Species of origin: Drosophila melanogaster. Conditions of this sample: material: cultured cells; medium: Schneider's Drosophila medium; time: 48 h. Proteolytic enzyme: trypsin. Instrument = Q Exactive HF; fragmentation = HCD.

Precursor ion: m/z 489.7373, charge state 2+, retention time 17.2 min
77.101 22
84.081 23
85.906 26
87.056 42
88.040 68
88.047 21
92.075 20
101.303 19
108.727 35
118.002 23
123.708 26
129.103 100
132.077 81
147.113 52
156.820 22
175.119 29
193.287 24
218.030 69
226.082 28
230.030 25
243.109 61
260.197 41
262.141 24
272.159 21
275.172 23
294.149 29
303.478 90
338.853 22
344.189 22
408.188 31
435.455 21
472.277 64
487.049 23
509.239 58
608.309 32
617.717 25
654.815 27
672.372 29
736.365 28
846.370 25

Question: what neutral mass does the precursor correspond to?
With 1.00728 as the proton mass, (m/z − 1.00728) × 2 = 977.460 Da.

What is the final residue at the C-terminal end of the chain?
K (lysine).

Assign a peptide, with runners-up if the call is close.
NQQVTNM[Oxidation]K
How sure: 99%

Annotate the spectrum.
Imm-K-NH3 84.08, a1 87.06, y1-H2O 129.10, y1 147.11, b2-NH3 226.08, b2 243.11, y2 294.15, y3 408.19, y4 509.24, y5 608.31, y6-CH4SO 672.37, y6 736.37

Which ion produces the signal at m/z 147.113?
For m/z 147.113, the assignment is y1: the last residue (K), charge 1+.

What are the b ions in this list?
b2.

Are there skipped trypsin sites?
Count: 0.

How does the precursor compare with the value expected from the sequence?
Calculation gives m/z 489.7373, hence an error of 0.0 ppm.